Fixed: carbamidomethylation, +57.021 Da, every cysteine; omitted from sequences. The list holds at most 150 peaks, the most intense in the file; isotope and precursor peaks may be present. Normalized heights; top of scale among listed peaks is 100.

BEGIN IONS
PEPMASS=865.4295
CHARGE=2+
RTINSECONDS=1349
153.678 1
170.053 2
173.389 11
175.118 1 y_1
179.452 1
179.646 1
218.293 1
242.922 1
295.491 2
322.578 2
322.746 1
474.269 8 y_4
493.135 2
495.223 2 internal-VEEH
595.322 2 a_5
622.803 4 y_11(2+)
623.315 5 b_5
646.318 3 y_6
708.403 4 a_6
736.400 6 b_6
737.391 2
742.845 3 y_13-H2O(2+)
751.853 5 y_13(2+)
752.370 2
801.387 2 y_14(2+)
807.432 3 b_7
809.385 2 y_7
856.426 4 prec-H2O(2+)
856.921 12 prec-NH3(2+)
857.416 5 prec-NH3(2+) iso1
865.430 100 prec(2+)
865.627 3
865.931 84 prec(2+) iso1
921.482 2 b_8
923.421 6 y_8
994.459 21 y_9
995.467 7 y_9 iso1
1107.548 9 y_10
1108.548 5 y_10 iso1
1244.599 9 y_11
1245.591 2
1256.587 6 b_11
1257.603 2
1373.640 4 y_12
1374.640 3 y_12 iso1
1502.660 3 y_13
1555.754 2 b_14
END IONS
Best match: KVEEHIANYGDGIER [confident]
Chemical formula: C74H116N22O26 | Precursor error: +0.8 ppm | Intensity explained: 90% | Protein: Glutamine synthetase (glnII, A0A0D8FUH5) | Protein positions: 252-266 | Species: Ferrimicrobium acidiphilum | Neutral mass: 1728.844 Da | Order not shown by the fragments: G10-D11, G12-E14

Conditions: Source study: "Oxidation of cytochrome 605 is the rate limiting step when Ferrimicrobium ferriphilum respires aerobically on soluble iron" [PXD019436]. Sample from Ferrimicrobium acidiphilum DSM 19497. Recorded for this sample: run type: fraction series; strain: DSM 19497; material: cells; fraction: basic reverse phase fraction 05. The protease here was trypsin. Mass spectrometer Orbitrap Fusion, fragmentation HCD.